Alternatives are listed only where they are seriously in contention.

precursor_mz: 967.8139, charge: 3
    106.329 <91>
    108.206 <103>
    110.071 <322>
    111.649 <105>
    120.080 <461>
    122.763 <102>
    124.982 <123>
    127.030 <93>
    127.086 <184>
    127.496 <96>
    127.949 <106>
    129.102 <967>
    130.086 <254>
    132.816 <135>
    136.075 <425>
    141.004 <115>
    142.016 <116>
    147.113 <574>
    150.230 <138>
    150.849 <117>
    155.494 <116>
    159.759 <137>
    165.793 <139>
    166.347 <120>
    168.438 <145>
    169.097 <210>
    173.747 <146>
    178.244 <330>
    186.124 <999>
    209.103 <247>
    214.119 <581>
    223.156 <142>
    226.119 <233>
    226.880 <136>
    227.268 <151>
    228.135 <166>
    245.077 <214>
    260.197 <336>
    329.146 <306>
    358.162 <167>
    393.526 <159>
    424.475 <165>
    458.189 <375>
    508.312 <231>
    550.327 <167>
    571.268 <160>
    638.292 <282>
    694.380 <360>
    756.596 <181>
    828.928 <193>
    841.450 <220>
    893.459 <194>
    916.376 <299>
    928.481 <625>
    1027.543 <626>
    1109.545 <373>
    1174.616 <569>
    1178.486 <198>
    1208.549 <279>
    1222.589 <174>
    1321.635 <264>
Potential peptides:
#1 NVDEILHASNDLYDKFVSFGETFLK (99%)
Calculated mass: 2900.4232 Da
Precursor mass error: -1.2 ppm
Intensity explained: 63%
Cleavages seen: 15 of 24
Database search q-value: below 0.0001
Ions assigned: {"imm(H)": 110.07, "imm(F)": 120.08, "y1-H2O": 129.10, "y1-NH3": 130.09, "imm(Y)": 136.08, "y1": 147.11, "a2": 186.12, "int HA": 209.10, "b2": 214.12, "int DE": 245.08, "y2": 260.20, "b3": 329.15, "int DEI": 358.16, "b4": 458.19, "y4": 508.31, "b5": 571.27, "y6": 694.38, "y7": 841.45, "y8": 928.48, "y9": 1027.54, "y19++": 1109.55, "y10": 1174.62, "b11": 1208.55, "b12": 1321.64}

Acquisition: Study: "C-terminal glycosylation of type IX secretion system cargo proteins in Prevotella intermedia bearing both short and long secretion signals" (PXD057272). The sample was taken from Prevotella intermedia ATCC 25611 = DSM 20706. Conditions of this sample: strain: ATCC 25611; medium: brain-heart infusion and tryptic soy broth with hemin, vitamin K and cysteine; time: 24 h growth. The digesting enzyme was trypsin. MS instrument: Orbitrap Fusion Lumos.